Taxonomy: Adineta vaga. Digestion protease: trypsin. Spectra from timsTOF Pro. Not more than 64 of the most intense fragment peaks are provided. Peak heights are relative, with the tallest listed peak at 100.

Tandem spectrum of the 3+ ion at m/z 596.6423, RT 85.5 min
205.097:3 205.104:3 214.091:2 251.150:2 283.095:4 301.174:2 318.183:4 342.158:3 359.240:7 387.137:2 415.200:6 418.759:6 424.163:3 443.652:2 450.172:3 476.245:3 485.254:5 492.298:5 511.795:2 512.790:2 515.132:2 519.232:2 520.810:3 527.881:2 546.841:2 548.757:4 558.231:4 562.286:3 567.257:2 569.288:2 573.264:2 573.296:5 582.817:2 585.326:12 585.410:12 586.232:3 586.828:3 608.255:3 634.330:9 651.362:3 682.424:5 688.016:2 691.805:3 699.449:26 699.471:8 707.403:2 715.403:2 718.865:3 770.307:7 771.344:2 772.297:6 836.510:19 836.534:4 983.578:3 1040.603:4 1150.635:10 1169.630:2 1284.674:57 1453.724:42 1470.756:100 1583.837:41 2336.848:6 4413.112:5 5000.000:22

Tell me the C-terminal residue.
Arginine, written R.

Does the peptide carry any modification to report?
None to report.

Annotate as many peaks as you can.
* 205.097 = b2+
* 318.183 = b3+
* 342.158 = int(GFH)
* 359.240 = y3+
* 415.200 = int(LWD)
* 418.759 = y7++
* 492.298 = y8++
* 520.810 = y9++
* 585.326 = y10++
* 585.410 = y5+
* 634.330 = y11-NH3++
* 682.424 = y6-NH3+
* 699.449 = y6+
* 836.510 = y7+
* 983.578 = y8+
* 1040.603 = y9+
* 1169.630 = y10+
* 1284.674 = y11+
* 1453.724 = y12-NH3+
* 1470.756 = y12+
* 1583.837 = y13+

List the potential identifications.
GFLWDEGFHNLLIAR (confidence 0.90)

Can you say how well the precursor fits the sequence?
The theoretical m/z is 596.6458, which gives an error of -5.8 ppm.

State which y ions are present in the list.
y3, y5, y6, y7, y8, y9, y10, y11, y12 and y13.